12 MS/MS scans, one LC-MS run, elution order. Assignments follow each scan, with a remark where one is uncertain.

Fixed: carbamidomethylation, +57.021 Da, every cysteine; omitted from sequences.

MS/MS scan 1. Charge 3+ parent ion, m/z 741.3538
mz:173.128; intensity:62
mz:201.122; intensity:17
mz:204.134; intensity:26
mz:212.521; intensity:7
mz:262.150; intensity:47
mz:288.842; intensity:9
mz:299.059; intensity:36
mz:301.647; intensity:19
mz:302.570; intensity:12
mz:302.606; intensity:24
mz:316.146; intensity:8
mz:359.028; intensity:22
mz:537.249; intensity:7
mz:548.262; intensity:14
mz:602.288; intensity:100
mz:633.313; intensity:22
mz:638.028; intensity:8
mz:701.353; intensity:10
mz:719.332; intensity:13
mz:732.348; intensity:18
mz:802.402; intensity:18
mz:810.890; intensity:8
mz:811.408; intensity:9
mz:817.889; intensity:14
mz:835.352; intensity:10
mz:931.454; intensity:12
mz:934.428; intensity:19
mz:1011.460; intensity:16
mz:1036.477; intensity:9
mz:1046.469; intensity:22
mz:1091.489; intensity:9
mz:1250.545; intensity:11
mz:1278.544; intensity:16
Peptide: SLDGSKPAYKEDETVPQDSR (good)
Peaks accounted for: {"a2": 173.128, "b2": 201.122, "y2": 262.150, "y5²⁺": 301.647, "b3": 316.146, "y5": 602.288, "y6": 701.353, "y7": 802.402, "b15²⁺": 810.890, "y14²⁺": 817.889, "y8": 931.454, "y18²⁺": 1011.460, "y9": 1046.469}

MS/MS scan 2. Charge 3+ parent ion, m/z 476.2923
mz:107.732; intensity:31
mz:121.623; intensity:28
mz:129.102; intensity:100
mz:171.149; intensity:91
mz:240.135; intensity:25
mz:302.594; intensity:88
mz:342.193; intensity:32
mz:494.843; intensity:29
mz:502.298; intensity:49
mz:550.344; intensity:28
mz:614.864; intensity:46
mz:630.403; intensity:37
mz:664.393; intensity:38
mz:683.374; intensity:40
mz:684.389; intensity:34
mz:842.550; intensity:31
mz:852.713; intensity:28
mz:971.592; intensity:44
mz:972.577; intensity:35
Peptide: no peptide assigned

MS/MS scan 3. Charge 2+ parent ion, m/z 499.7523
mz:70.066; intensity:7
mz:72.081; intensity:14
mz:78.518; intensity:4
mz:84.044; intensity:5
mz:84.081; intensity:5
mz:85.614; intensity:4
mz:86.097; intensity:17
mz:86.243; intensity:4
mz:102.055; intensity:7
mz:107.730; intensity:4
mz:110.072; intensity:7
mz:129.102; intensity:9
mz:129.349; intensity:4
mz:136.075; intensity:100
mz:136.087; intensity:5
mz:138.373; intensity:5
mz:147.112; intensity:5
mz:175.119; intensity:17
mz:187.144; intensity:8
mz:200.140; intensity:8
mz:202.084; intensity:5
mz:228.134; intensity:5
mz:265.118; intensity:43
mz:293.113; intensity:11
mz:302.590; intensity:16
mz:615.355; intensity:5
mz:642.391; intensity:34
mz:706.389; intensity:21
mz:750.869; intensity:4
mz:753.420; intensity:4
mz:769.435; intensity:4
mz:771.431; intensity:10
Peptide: unassigned

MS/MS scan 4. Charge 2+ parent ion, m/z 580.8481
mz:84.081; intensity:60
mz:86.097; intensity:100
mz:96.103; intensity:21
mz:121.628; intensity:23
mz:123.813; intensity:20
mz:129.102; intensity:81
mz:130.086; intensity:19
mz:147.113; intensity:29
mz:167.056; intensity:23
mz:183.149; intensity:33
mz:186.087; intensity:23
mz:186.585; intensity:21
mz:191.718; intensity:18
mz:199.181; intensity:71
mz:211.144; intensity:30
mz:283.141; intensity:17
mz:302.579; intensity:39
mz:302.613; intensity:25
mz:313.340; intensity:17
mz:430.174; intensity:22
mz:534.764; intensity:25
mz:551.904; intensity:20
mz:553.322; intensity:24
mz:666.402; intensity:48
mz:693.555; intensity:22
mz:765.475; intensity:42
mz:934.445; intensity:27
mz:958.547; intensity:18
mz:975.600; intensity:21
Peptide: GQPLVLIQHR (firm)
Peaks accounted for: {"imm. L/I": 86.097, "b2": 186.087, "b3": 283.141, "y4": 553.322, "y5": 666.402, "y6": 765.475}

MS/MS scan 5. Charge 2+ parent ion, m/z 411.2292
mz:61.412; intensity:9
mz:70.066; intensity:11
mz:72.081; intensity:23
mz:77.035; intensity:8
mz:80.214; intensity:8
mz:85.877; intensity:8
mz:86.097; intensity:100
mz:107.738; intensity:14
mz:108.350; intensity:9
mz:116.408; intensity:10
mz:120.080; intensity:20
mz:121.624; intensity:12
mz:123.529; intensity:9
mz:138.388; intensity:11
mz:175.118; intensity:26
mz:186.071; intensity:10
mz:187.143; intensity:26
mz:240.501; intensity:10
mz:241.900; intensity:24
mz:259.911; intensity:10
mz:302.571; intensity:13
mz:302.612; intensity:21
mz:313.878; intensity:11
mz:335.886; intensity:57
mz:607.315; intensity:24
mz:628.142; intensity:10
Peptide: unknown

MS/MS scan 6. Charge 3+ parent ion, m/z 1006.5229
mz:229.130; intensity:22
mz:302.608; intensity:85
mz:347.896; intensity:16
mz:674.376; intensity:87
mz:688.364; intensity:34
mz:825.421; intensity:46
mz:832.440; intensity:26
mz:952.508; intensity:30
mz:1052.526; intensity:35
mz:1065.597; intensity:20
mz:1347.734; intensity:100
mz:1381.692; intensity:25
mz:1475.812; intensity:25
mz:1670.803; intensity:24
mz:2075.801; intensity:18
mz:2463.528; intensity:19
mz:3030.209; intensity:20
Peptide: GAGAPLKDIEISSDSTGAPVVNLHGAAAEAAK (tentative)
Peaks accounted for: {"y14²⁺": 674.376, "y8": 688.364, "y9": 825.421, "y18²⁺": 832.440, "b10": 952.508, "b11": 1065.597, "y14": 1347.734, "y16": 1475.812, "b18": 1670.803}

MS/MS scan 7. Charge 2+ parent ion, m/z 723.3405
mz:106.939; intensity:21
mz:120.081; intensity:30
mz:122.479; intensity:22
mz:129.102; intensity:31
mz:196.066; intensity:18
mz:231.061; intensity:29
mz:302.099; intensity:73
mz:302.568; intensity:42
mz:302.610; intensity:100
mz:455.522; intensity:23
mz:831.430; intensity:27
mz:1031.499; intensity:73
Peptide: DDAIAEEDAEVLR (good)
Peaks accounted for: {"b2": 231.061, "b3": 302.099, "y7": 831.430, "y9": 1031.499}

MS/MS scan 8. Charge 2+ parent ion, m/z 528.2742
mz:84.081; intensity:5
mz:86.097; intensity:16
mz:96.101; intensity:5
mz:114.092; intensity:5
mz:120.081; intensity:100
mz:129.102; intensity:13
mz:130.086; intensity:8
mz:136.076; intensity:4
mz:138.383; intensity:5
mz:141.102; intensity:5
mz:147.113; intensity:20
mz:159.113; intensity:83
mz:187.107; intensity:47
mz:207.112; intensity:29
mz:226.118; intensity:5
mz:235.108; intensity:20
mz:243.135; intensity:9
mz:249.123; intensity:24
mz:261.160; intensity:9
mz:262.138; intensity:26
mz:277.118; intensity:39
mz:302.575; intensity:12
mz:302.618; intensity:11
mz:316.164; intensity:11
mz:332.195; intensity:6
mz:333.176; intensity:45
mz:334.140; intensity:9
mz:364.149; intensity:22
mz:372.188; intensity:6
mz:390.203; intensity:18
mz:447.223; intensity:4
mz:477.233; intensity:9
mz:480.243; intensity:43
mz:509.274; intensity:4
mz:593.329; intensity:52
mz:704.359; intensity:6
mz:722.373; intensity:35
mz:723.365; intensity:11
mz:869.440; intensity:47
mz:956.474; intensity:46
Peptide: LFLYEQDK (tentative)
Peaks accounted for: {"imm. K-NH3": 84.081, "imm. L/I": 86.097, "imm. F": 120.081, "y1-H2O": 129.102, "y1-NH3": 130.086, "imm. Y": 136.076, "y1": 147.113, "b2": 261.160, "y2": 262.138, "y3-H2O": 372.188, "y3": 390.203}

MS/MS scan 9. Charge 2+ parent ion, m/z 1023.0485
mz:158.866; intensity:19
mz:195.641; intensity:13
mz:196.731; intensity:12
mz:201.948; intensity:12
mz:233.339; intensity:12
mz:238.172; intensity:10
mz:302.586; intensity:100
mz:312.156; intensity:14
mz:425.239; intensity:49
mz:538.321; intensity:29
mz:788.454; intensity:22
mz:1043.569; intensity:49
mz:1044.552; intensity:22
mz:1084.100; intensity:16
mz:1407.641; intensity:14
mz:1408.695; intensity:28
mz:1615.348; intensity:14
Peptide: [+42.0106]-ATPLLVSYDPASPSSGLSLK (good)
Peaks accounted for: {"b3": 312.156, "b4": 425.239, "b5": 538.321, "y8": 788.454, "y11": 1043.569, "y14": 1408.695}

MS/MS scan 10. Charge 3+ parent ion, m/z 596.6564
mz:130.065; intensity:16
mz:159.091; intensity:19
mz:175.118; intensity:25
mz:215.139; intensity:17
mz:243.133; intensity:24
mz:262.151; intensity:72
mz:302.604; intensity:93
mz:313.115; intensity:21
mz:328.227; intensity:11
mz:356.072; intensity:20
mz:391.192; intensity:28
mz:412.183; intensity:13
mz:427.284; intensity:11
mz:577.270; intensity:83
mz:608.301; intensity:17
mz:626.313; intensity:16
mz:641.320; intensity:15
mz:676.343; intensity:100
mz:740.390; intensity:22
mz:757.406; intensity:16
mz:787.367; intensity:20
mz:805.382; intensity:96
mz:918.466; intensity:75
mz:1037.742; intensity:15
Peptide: no confident match

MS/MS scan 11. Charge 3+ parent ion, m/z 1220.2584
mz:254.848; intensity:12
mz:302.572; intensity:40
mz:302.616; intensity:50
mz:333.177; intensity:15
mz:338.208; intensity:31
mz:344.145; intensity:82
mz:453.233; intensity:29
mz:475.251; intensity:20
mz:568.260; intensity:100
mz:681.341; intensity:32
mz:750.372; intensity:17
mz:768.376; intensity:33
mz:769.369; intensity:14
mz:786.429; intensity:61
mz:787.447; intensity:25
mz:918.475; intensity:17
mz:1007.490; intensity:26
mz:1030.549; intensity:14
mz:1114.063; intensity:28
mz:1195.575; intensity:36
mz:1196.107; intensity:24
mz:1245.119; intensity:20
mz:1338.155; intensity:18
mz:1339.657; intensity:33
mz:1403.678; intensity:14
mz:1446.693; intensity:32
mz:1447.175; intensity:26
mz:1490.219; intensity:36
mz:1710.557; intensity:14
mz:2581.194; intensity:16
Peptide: [-17.0265]-QILDDLSSEGEVYNVFQQSLAGHDLMPTLAAGEK (good)
Peaks accounted for: {"y3": 333.177, "b3": 338.208, "int(LDD)": 344.145, "b4": 453.233, "y5": 475.251, "b5": 568.260, "b6": 681.341, "b7-H2O": 750.372, "b7": 768.376, "y8": 786.429, "y19²⁺": 1007.490, "y10": 1030.549, "y21²⁺": 1114.063, "y22²⁺": 1195.575, "y23²⁺": 1245.119, "y25²⁺": 1338.155, "y13": 1339.657}

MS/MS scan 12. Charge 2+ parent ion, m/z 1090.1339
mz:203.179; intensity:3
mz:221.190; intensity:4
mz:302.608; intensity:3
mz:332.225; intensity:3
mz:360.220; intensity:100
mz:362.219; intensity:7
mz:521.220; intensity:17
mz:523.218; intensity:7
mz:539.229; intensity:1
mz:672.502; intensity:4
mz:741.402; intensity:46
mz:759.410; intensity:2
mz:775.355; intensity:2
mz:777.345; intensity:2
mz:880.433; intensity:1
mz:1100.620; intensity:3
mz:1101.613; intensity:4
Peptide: unassigned

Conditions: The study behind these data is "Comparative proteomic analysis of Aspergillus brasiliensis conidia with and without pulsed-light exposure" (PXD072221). Organism(s): Aspergillus brasiliensis CBS 101740. The sample: strain: CBS 101740; material: conidia; treatment: untreated control; dose: 0 J/cm2. Digestion: trypsin. Instrument = Q Exactive HF.